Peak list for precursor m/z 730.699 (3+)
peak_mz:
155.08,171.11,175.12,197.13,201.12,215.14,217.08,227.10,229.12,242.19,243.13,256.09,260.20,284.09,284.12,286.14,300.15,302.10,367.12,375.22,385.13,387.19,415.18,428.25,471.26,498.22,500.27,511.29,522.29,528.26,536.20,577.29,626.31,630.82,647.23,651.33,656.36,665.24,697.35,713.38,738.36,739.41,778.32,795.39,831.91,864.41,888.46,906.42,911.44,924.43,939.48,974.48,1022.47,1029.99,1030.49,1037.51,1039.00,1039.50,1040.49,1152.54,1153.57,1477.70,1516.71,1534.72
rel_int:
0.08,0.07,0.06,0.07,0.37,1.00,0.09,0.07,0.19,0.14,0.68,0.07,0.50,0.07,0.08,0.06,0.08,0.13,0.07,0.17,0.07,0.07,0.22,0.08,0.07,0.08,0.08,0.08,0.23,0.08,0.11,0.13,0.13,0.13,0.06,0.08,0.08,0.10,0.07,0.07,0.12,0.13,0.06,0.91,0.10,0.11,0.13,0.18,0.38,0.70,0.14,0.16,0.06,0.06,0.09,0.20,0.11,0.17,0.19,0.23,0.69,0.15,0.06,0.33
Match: IEGDLKGPEVDIEGSEFDIK
Probability: 99%
Molecular formula: C96H152N22O36 | Backbone bonds with an ion: 17 of 19 | Stretches of unproven order: P8-E9, I19-K20
Explained peaks: internal GP at 155.08, internal DL-CO at 201.12, a2 at 215.14, internal SE at 217.08, internal PE at 227.10, internal DL at 229.12, y2-H2O at 242.19, b2 at 243.13, y2 at 260.20, internal EGD-H2O at 284.09, internal GPE at 284.12, internal GDL at 286.14, b3 at 300.15, internal EGD at 302.10, y3 at 375.22, a4 at 387.19, b4 at 415.18, a5 at 500.27, y4 at 522.29, b5 at 528.26, b11++ at 577.29, y11++ at 626.31, y5 at 651.33, b6 at 656.36, b7 at 713.38, y6 at 738.36, y7 at 795.39, y15++ at 831.91, y16++ at 888.46, y8-H2O at 906.42, y8 at 924.43, b9 at 939.48, y18++ at 974.48, y19-H2O++ at 1029.99, y19-NH3++ at 1030.49, y9 at 1037.51, y19++ at 1039.00, y19++ iso1 at 1039.50, y10 at 1152.54, b11 at 1153.57, y13 at 1477.70, y14-H2O at 1516.71, y14 at 1534.72

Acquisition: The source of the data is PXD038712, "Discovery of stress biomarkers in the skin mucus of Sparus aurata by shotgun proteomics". The biological material was derived from Sparus aurata. The proteins were cleaved with trypsin. Spectra from Q Exactive.